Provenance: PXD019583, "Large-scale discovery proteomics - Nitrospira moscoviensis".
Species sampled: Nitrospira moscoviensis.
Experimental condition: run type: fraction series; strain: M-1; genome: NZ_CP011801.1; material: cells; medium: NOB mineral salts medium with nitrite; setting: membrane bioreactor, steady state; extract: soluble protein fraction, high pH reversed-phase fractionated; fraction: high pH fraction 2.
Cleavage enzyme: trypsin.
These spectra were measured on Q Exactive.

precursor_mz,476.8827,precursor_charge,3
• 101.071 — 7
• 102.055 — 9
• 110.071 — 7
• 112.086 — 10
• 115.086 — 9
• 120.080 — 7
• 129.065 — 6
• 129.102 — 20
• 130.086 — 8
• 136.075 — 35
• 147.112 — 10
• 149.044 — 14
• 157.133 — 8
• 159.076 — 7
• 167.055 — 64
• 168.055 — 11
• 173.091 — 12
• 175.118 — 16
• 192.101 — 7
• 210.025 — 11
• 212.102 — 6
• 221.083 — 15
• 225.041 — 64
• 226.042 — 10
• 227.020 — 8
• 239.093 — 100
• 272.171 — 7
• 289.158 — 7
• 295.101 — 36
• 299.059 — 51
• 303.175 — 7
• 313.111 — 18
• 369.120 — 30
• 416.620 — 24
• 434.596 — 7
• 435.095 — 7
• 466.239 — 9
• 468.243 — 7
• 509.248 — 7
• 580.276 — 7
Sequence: EAYTATDPNYAGR
Confidence: 90%
Elemental formula: C61H89N17O23
Monoisotopic mass: 1427.6317 Da
Share of listed intensity explained: 15%
Backbone bonds with an ion: 4 of 12
Species: Nitrospira moscoviensis
Measured neutral mass: 1427.626 Da
Identified fragments: imm(Y) at 136.075, y1 at 175.118, a2 at 173.091, imm(R-NH3) at 112.086, y4 at 466.239, a1 at 102.055, y3 at 303.175, y5 at 580.276